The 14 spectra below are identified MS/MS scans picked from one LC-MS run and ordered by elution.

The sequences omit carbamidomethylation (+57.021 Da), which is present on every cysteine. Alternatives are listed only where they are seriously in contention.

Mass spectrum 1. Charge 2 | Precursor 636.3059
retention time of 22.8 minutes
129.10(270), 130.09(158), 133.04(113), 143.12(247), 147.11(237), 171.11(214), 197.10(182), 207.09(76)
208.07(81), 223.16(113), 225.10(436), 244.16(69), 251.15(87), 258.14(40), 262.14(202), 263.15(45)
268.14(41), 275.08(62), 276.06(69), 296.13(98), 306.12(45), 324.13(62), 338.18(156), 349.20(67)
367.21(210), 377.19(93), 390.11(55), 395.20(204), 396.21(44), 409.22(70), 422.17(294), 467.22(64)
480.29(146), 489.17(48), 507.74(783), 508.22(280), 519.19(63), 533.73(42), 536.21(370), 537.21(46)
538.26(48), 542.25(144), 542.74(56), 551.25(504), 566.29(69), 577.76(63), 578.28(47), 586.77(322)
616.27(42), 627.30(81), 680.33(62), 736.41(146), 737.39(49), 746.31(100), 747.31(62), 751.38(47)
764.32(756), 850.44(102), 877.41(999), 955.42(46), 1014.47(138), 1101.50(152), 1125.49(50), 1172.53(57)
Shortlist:
1. VASHLEVNCDK | 99%
Fragment assignments:
877.41: y7
507.74: y8^2
764.32: y6
551.25: y9^2
225.10: internal SH
536.21: y4
586.77: y10^2
422.17: y3
129.10: y1-H2O
143.12: a2
147.11: y1
171.11: b2
367.21: a4
395.20: b4
262.14: y2
197.10: internal SH-CO
130.09: y1-NH3
338.18: internal SHL
1101.50: y9
736.41: b7
542.25: y9-H2O^2
1014.47: y8
223.16: internal HL-CO
133.04: immonium C(cam)
850.44: b8
746.31: y6-H2O
296.13: internal ASH
377.19: b4-H2O
251.15: internal HL
627.30: prec-H2O^2
207.09: internal SH-H2O
409.22: internal ASHL
276.06: internal CD
467.22: internal SHLE
577.76: y10-H2O^2
519.19: y4-NH3
747.31: y6-NH3
275.08: internal NC
1172.53: y10
542.74: y9-NH3^2
390.11: internal NCD
1125.49: b10
489.17: internal VNCD
258.14: b3

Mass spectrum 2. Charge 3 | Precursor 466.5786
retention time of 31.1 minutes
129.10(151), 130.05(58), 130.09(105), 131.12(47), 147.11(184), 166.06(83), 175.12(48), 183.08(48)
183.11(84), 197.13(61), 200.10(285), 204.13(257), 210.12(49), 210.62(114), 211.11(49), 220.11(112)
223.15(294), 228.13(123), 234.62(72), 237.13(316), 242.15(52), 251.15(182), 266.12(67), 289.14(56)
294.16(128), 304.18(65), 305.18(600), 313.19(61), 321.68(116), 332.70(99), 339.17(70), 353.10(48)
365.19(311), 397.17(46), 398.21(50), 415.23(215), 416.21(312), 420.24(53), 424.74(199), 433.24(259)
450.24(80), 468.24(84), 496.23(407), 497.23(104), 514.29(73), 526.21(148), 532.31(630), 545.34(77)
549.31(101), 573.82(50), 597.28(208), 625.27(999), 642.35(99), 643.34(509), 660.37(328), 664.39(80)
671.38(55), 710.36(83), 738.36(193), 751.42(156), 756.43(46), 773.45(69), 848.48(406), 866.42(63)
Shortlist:
1. VHGAMELQVQTGK | 99%
Fragment assignments:
625.27: b6
532.31: y5
305.18: y3
643.34: y6-NH3
496.23: b5
660.37: y6
237.13: b2
416.21: y4-NH3
365.19: b4
433.24: y4
204.13: y2
415.23: y4-H2O
597.28: a6
738.36: b7
147.11: y1
129.10: y1-H2O
294.16: b3
228.13: internal QV
321.68: y6-H2O^2
130.09: y1-NH3
642.35: y6-H2O
468.24: a5
514.29: y5-H2O
773.45: y7
266.12: internal HGA
866.42: b8
242.15: internal LQ
756.43: y7-NH3
397.17: internal HGAM

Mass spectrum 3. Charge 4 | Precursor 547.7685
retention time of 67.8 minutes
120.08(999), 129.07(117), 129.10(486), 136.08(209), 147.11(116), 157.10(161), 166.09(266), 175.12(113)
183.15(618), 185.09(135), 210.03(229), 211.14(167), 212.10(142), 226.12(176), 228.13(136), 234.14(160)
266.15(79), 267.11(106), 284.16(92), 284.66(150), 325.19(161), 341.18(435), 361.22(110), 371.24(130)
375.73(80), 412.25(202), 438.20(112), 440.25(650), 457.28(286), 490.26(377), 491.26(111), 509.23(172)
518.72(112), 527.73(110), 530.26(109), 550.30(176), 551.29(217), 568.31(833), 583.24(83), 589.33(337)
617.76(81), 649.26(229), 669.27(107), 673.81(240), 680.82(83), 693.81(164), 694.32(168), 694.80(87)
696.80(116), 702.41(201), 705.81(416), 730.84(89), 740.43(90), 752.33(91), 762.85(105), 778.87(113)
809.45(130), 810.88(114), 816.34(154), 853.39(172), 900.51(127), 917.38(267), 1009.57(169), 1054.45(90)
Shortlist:
1. SPVGVQPILNEHTFCAGM(+15.99)SK | 98%
Fragment assignments:
120.08: immonium F
568.31: b6
440.25: b5
183.15: internal PI-CO
129.10: y1-H2O
341.18: b4
705.81: y12^2
917.38: y8
673.81: y12-CH4SO^2
649.26: y11^2
551.29: b6-NH3
412.25: a5
226.12: internal QP
550.30: b6-H2O
853.39: y8-CH4SO
509.23: y5
211.14: internal PI
325.19: internal VQP
157.10: a2
234.14: y2
816.34: y7
228.13: internal VQ
185.09: b2
129.07: internal AG
696.80: y12-H2O^2
147.11: y1
810.88: y14^2
778.87: y14-CH4SO^2
438.20: y4
518.72: y9-H2O^2
527.73: y9^2
669.27: y6
267.11: internal EH
284.16: b3
752.33: y7-CH4SO
1054.45: y9
583.24: y10-H2O^2
266.15: b3-H2O
Probably co-isolated: KVPQVSTPTLVEVSR (3+), giving y1 175.12, y3 361.22, y4 490.26, y5 589.33, y6 702.41, b7 740.43, y8 900.51

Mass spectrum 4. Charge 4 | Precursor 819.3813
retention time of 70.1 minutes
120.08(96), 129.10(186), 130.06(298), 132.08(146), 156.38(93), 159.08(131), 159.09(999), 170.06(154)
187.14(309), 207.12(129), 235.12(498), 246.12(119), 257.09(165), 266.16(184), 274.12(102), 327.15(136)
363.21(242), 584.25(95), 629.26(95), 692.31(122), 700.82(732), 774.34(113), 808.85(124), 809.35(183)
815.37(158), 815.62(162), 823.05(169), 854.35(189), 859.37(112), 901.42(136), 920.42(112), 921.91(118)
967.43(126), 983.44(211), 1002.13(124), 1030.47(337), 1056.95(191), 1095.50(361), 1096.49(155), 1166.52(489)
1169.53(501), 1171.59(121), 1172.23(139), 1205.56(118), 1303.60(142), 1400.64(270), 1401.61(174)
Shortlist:
1. WSAETPHKPQFTFTSEPHAQLEENFCR | 90%
Fragment assignments:
159.09: immonium W
700.82: y11^2
1169.53: y19^2
235.12: internal PH
1166.52: y9
1095.50: y8
1400.64: y11
363.21: internal PHK
983.44: y16^2
854.35: y6
266.16: internal HK
809.35: b7
1303.60: y10
327.15: b3-H2O
159.08: internal SA
207.12: internal PH-CO
967.43: y7
808.85: y13^2
692.31: y11-NH3^2
246.12: a2
920.42: b8-NH3
859.37: y14^2
274.12: b2
120.08: immonium F

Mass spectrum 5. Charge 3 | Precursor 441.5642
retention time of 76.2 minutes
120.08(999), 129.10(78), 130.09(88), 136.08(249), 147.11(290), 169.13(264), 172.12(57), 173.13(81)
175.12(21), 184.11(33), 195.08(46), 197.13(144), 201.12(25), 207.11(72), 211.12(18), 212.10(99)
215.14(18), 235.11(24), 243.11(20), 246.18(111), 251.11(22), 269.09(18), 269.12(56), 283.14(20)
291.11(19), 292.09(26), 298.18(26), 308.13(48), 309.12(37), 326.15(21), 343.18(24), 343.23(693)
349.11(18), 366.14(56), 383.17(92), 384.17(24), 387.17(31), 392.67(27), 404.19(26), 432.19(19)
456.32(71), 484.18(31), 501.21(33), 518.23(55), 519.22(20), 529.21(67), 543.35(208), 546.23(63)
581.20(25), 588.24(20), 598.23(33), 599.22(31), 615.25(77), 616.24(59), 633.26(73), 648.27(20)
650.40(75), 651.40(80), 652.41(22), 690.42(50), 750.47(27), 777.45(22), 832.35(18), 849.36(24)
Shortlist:
1. NPNGYSFSIPVK | 99%
Fragment assignments:
120.08: immonium F
343.23: y3
147.11: y1
169.13: internal PV-CO
136.08: immonium Y
543.35: y5
197.13: internal PV
246.18: y2
212.10: b2
383.17: b4
130.09: y1-NH3
173.13: internal SI-CO
129.10: y1-H2O
615.25: b6-H2O
633.26: b6
207.11: internal SF-CO
456.32: y4
529.21: b5-NH3
546.23: b5
616.24: b6-NH3
172.12: y3^2
366.14: b4-NH3
269.12: internal PNG
518.23: a5
690.42: y6
308.13: b3-H2O
195.08: b2-NH3
309.12: b3-NH3
184.11: a2
298.18: internal SIP
201.12: internal SI
235.11: internal SF
849.36: b8-H2O
777.45: y7
326.15: b3
432.19: internal PNGY

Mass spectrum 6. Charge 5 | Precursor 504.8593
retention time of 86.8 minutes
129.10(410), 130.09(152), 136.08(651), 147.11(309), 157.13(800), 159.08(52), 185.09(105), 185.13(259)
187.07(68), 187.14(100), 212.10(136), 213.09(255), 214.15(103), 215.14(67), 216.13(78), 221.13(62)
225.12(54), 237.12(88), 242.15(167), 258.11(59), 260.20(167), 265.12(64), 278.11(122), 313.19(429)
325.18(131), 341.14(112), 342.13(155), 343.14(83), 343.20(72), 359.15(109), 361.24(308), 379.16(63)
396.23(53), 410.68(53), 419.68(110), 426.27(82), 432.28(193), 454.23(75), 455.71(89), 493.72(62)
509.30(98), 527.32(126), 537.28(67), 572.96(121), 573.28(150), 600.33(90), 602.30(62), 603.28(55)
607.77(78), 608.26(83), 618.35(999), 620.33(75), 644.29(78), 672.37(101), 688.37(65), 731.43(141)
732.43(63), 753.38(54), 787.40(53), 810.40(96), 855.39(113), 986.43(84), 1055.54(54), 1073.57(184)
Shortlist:
1. AIQLTYNPDESSKPNMIDAATLK | 99%
Fragment assignments:
618.35: y6
157.13: a2
136.08: immonium Y
313.19: b3
129.10: y1-H2O
147.11: y1
361.24: y3
185.13: b2
213.09: internal PD
432.28: y4
1073.57: y10
242.15: internal IQ
260.20: y2
342.13: internal PDE
130.09: y1-NH3
731.43: y7
212.10: internal NP
325.18: internal QLT-H2O
527.32: b5
278.11: internal YN
572.96: y16^3
359.15: internal DAAT
185.09: internal PD-CO
214.15: internal IQ-CO
672.37: b6-H2O
187.14: internal LT-CO
509.30: b5-H2O
810.40: y15^2
600.33: y6-H2O
237.12: internal TY-CO
426.27: b4
216.13: internal SK
644.29: internal PDESSK
343.20: internal QLT
187.07: internal DA
215.14: internal LT
537.28: y10^2
688.37: y13^2
265.12: internal TY
258.11: internal DAA
1055.54: y10-H2O
787.40: b7-NH3
159.08: internal DA-CO

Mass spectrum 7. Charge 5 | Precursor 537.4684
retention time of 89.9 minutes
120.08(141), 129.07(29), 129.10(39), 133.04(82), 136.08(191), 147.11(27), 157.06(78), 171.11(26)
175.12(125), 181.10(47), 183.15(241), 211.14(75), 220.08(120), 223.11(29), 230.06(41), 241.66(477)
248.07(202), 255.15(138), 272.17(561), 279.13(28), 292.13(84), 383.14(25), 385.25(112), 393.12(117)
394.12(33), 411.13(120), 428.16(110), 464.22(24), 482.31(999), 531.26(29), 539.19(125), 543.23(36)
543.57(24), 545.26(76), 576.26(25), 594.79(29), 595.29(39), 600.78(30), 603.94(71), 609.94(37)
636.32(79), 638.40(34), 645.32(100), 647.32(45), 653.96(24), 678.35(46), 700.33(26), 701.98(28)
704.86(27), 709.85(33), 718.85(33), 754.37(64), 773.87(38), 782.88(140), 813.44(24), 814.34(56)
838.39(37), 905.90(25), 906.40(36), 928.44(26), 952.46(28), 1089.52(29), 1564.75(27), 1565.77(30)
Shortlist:
1. CSYQPTMEGVHTVHVTFAGVPIPR | 90%
Fragment assignments:
482.31: y4
272.17: y2
241.66: y4^2
183.15: internal PI-CO
248.07: b2
136.08: immonium Y
120.08: immonium F
255.15: y2-NH3
175.12: y1
539.19: b4
220.08: a2
411.13: b3
393.12: b3-H2O
385.25: y3
292.13: internal YQ
133.04: a1
211.14: internal PI
230.06: b2-H2O
609.94: b16^3
543.23: b14^3
906.40: b16-NH3^2 isotope
638.40: y6
129.07: internal AG
905.90: b16-NH3^2
576.26: b15^3
383.14: a3

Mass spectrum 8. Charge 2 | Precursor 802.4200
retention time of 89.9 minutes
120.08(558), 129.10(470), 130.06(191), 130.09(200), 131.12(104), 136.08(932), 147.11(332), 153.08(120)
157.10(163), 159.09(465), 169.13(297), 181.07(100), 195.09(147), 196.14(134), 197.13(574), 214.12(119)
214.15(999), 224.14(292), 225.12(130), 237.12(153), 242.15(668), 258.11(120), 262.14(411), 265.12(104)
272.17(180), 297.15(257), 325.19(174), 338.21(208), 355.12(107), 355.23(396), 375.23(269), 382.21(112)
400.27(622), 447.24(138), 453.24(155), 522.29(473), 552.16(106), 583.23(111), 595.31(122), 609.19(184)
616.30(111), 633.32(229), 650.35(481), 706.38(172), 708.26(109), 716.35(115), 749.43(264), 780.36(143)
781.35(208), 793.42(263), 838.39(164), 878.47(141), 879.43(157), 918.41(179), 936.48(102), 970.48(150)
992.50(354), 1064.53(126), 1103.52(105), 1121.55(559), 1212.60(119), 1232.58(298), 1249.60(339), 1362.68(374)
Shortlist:
1. QLLQENEVQFLDK | 99%
Fragment assignments:
214.15: a2
242.15: b2
1121.55: y9
120.08: immonium F
650.35: y5
522.29: y4
129.10: y1-H2O
262.14: y2
355.23: b3
1362.68: y11
992.50: y8
1249.60: y10
147.11: y1
1232.58: y10-NH3
224.14: b2-H2O
375.23: y3
749.43: y6
793.42: prec-H2O^2
633.32: y5-NH3
338.21: b3-NH3
130.09: y1-NH3
838.39: b7-NH3
878.47: y7
225.12: b2-NH3
1064.53: b9-H2O
595.31: b5-NH3
258.11: internal QE
1212.60: b10-NH3
616.30: y10-H2O^2
936.48: b8-H2O

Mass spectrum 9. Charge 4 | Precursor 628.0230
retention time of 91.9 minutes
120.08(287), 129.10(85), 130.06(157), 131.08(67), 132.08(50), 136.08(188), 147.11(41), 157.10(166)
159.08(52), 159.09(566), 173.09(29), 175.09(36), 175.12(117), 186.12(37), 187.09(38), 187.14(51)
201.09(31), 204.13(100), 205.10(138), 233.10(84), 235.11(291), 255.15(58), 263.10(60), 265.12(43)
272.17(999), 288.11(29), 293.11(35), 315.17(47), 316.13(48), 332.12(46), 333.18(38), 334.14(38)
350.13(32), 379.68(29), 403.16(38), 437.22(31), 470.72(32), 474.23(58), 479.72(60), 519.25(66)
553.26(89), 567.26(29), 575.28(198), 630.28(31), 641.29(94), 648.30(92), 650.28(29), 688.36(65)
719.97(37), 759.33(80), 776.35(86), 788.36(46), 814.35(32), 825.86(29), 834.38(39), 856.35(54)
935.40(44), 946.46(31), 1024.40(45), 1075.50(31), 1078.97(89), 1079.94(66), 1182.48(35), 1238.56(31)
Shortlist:
1. DFSAEYEEDGKYEGLQEWEGK | 99%
Fragment assignments:
159.09: immonium W
235.11: a2
120.08: immonium F
136.08: immonium Y
204.13: y2
648.30: y5
776.35: y6
129.10: y1-H2O
759.33: y6-NH3
131.08: internal SA-CO
519.25: y4
1079.94: b18-H2O^2
263.10: b2
159.08: internal SA
316.13: internal EW
315.17: y3-H2O
332.12: b3-H2O
265.12: internal EY-CO
147.11: y1
834.38: y14^2
333.18: y3
403.16: b4-H2O
186.12: y2-H2O
293.11: internal EY
350.13: b3
201.09: internal AE
1238.56: y10
1075.50: y9
630.28: y5-H2O
946.46: y8
379.68: y6-H2O^2
825.86: y14-NH3^2
173.09: internal AE-CO

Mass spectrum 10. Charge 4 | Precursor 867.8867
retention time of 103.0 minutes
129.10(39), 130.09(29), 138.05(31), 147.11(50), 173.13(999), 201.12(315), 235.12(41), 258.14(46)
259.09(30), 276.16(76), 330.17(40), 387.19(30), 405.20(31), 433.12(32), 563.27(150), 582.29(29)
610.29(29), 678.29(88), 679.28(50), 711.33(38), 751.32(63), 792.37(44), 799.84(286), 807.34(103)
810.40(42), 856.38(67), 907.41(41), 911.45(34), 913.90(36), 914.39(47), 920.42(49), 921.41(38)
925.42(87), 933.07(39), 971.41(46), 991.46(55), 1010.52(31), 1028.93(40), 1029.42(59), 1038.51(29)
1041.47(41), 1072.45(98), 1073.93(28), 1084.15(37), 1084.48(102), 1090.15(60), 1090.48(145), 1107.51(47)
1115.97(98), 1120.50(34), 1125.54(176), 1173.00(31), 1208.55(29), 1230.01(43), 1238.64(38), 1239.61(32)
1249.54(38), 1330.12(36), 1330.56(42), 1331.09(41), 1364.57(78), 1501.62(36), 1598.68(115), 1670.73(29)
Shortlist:
1. SLEETLHTVDLSSDDDLPHDEEALEDSAEEK | 99%
Fragment assignments:
173.13: a2
201.12: b2
799.84: y14^2
1125.54: b10
563.27: y5
1090.48: y29^3 isotope
1598.68: y14
807.34: y7
1072.45: y19^2
1115.97: y20^2
678.29: y6
1364.57: y12
276.16: y2
856.38: y15^2
751.32: y13^2
1090.15: y29^3
1029.42: y18^2 isotope
991.46: y9
147.11: y1
920.42: y8
914.39: y16^2 isotope
258.14: y2-H2O
971.41: y17^2
1230.01: y22^2
810.40: b7
235.12: internal PH
330.17: b3
1028.93: y18^2
129.10: y1-H2O
1249.54: y11
1238.64: b11
913.90: y16^2
1501.62: y13
1120.50: y10
911.45: b8
433.12: internal SDDD
405.20: y3
1010.52: b9
387.19: y3-H2O
259.09: internal EE
130.09: y1-NH3

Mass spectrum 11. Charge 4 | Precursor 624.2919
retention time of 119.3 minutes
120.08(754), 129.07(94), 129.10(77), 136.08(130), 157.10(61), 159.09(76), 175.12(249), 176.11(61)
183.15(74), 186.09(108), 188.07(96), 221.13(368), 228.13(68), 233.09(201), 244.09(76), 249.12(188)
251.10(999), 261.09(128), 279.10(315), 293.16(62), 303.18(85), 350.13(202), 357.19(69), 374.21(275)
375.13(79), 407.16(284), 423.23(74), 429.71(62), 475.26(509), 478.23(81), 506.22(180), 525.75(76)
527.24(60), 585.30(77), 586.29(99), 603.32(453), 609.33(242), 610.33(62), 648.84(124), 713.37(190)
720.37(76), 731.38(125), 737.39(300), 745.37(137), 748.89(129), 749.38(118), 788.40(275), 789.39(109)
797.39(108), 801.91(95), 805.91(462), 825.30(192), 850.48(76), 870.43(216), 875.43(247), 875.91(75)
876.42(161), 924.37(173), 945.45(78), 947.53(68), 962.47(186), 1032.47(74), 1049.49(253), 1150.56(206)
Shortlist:
1. DYAGVFSDAGLTFTSSSGQQTAQR | 99%
Fragment assignments:
251.10: a2
120.08: immonium F
475.26: y4
603.32: y5
221.13: internal TF-CO
279.10: b2
407.16: b4
374.21: y3
788.40: y7
1049.49: y10
175.12: y1
875.43: y8
350.13: b3
713.37: y6-H2O
249.12: internal TF
962.47: y9
506.22: b5
136.08: immonium Y
261.09: b2-H2O
731.38: y6
186.09: internal GQ
586.29: y5-NH3
129.07: internal AG
303.18: y2
478.23: a5
945.45: y9-NH3
129.10: internal GV-CO
585.30: y5-H2O
244.09: internal DAG
1032.47: y10-NH3
357.19: y3-NH3
228.13: internal AGV
429.71: y8-NH3^2
293.16: y5-H2O^2
157.10: internal GV

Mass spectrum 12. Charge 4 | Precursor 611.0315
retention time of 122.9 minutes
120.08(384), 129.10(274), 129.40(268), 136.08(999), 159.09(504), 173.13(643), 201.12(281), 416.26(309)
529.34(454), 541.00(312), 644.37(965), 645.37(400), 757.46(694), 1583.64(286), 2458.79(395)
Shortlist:
1. SLWNGDTGECTDNAYIDIQLR | 90%
Fragment assignments:
136.08: immonium Y
644.37: y5
757.46: y6
173.13: a2
159.09: immonium W
529.34: y4
416.26: y3
201.12: b2

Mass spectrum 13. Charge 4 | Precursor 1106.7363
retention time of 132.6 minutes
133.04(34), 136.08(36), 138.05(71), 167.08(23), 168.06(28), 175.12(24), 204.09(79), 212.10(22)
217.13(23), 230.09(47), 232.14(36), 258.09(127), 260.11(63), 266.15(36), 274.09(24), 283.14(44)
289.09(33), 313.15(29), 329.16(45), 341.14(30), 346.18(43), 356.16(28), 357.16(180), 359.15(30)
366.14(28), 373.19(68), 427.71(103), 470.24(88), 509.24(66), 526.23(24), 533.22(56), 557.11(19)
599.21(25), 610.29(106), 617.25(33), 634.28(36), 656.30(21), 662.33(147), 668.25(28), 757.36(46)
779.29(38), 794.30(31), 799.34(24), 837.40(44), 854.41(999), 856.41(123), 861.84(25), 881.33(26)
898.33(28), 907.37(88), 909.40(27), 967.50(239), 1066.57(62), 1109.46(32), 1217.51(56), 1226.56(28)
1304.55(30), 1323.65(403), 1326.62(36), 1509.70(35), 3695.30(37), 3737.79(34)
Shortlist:
1. (-17.03)-QMLCTCLGNGVSCQETAVTQTYGGNSNGEPCVLPFTYNGR | 90%
Fragment assignments:
854.41: y7
1323.65: y11
967.50: y8
357.16: internal PCV
662.33: y11^2
258.09: internal PC
610.29: y5
427.71: y7^2
470.24: internal PCVL
373.19: internal CVL
509.24: y4
260.11: internal CV
1066.57: y9
1217.51: b11
230.09: internal PC-CO
757.36: y6
329.16: y3-NH3
837.40: y7-NH3
346.18: y3
232.14: y2
136.08: immonium Y
1509.70: y13
133.04: immonium C(cam)
617.25: b5
289.09: internal CQ
1304.55: b12
359.15: internal QET
356.16: b3
526.23: internal FTYN
175.12: y1

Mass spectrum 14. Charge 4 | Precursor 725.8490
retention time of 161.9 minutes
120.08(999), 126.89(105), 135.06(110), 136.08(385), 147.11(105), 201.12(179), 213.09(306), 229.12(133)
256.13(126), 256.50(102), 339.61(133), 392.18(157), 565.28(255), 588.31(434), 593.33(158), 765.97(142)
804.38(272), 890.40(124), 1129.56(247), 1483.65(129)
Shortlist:
1. EVYMPSSIFQDDFVIPDISEPGTWK | 90%
Fragment assignments:
120.08: immonium F
588.31: y5
136.08: immonium Y
213.09: internal PD
804.38: y7
565.28: y10^2
1129.56: y10
201.12: a2
392.18: b3
229.12: b2
256.13: internal PGT
147.11: y1

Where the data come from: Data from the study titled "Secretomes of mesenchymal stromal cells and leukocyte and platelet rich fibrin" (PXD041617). The sample was sourced from Homo sapiens. Experimental condition: material: L-PRF conditioned medium; extract: conditioned medium, 3 kDa ultrafiltration. Digestion protease: trypsin. Fragmentation: HCD; instrument: LTQ Orbitrap Elite.